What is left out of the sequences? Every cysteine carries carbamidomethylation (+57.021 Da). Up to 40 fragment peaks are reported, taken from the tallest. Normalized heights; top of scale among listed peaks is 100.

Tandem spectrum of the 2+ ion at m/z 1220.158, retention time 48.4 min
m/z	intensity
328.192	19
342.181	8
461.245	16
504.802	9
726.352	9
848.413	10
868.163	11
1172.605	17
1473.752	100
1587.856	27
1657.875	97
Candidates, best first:
1. DVILNNLALSDVELQDLIAGADK [0.60]
2. none of these [0.40]
Neutral mass: 2438.301 Da
Peak annotations:
  328.192 b3
  1172.605 y11
  1473.752 y14
  1657.875 y16

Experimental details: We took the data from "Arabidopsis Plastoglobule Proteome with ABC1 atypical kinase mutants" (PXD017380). Organism of origin: Arabidopsis thaliana. Sample conditions: strain: Col-0; time: 2.5 weeks growth; medium: soil, 16 hour photoperiod. Proteolysis: trypsin. Source instrument: Q Exactive.